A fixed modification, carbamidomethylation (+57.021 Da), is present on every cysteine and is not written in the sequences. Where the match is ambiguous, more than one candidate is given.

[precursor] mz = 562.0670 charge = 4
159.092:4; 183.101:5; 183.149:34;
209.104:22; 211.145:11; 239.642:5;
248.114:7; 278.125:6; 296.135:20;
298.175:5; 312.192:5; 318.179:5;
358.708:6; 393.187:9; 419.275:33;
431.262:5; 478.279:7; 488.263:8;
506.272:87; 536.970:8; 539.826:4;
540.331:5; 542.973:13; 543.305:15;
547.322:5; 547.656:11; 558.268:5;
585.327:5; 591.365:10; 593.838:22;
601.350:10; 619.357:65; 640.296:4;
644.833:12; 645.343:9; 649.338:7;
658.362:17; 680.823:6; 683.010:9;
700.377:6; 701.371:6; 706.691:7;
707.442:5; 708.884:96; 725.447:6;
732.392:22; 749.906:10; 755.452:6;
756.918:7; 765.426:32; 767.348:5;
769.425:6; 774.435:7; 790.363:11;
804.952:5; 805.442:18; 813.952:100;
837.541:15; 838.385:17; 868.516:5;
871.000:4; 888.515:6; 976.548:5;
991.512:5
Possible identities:
1. HASPILPITEFSDIPRRAPK (99%)
Calculated mass: 2244.2379 Da
Intensity explained: 73%
Bond coverage: 10 of 19
Source protein: Lamina-associated polypeptide 2, isoforms beta/gamma (TMPO, P42167)
Protein positions: 304-323
Taxon: Homo sapiens
Residues whose order the peaks leave open: H1-A2, F11-D13, I14-K20
Ion assignments:
  183.149 internal-PI-CO
  209.104 b2
  211.145 internal-PI
  278.125 b3-H2O
  296.135 b3
  298.175 y3-NH3
  312.192 internal-PIT
  358.708 b7²⁺
  393.187 b4
  419.275 y7²⁺
  478.279 a5
  488.263 b5-H2O
  506.272 b5
  542.973 y14³⁺
  543.305 y14³⁺+i
  585.327 y10-NH3²⁺
  591.365 a6
  593.838 y10²⁺
  601.350 b6-H2O
  619.357 b6
  658.362 y11²⁺
  708.884 y12²⁺
  756.918 y13-NH3²⁺
  765.426 y13²⁺
  804.952 y14-H2O²⁺
  805.442 y14-NH3²⁺
  813.952 y14²⁺
  837.541 y7

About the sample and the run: The sample comes from Homo sapiens. Conditions of this sample: strain: U2OS; treatment: hydroxyurea; time: 24 h; extract: His10-SUMO-2 conjugate purification (denaturing). Digest: trypsin. Method used for fragmentation: HCD.